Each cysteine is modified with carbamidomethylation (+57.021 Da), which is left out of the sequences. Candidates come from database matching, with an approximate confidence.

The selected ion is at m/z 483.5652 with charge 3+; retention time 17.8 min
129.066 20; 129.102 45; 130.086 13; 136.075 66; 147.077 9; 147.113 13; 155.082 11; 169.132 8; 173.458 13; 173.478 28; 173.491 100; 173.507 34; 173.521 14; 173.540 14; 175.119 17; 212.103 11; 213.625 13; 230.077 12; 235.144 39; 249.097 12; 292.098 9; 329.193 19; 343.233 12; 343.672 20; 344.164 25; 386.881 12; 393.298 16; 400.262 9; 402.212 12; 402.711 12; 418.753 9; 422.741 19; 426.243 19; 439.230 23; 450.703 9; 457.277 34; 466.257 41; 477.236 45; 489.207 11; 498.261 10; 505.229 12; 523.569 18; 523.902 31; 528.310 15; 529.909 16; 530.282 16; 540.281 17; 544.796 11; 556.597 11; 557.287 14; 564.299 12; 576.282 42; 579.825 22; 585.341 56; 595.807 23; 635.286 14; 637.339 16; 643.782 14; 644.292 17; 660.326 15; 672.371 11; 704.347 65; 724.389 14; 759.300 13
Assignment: KMNDSNSSGAGGPVK - highly likely, 90%
Mods: none | Monoisotopic mass: 1447.6725 Da | Intensity explained: 17% | Backbone bonds with an ion: 8 of 14 | Protein's organism: Mus musculus
Interpreted peaks:
129.066 20 unassigned; 129.102 45 y1-H2O; 130.086 13 y1-NH3; 136.075 66 unassigned; 147.077 9 unassigned; 147.113 13 y1; 155.082 11 unassigned; 169.132 8 unassigned; 173.458 13 unassigned; 173.478 28 unassigned; 173.491 100 unassigned; 173.507 34 unassigned; 173.521 14 unassigned; 173.540 14 unassigned; 175.119 17 unassigned; 212.103 11 unassigned; 213.625 13 unassigned; 230.077 12 unassigned; 235.144 39 unassigned; 249.097 12 unassigned; 292.098 9 unassigned; 329.193 19 unassigned; 343.233 12 y3; 343.672 20 unassigned; 344.164 25 unassigned; 386.881 12 unassigned; 393.298 16 unassigned; 400.262 9 y4; 402.212 12 unassigned; 402.711 12 unassigned; 418.753 9 unassigned; 422.741 19 unassigned; 426.243 19 unassigned; 439.230 23 unassigned; 450.703 9 unassigned; 457.277 34 y5; 466.257 41 unassigned; 477.236 45 unassigned; 489.207 11 b4; 498.261 10 unassigned; 505.229 12 unassigned; 523.569 18 unassigned; 523.902 31 unassigned; 528.310 15 y6; 529.909 16 unassigned; 530.282 16 unassigned; 540.281 17 unassigned; 544.796 11 unassigned; 556.597 11 unassigned; 557.287 14 unassigned; 564.299 12 unassigned; 576.282 42 unassigned; 579.825 22 unassigned; 585.341 56 y7; 595.807 23 unassigned; 635.286 14 unassigned; 637.339 16 unassigned; 643.782 14 unassigned; 644.292 17 unassigned; 660.326 15 unassigned; 672.371 11 y8; 704.347 65 unassigned; 724.389 14 unassigned; 759.300 13 b7-H2O

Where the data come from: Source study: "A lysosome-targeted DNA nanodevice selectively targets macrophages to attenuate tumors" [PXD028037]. Species of origin: Mus musculus. Proteolytic enzyme: trypsin. Acquired on Orbitrap Fusion Lumos with HCD.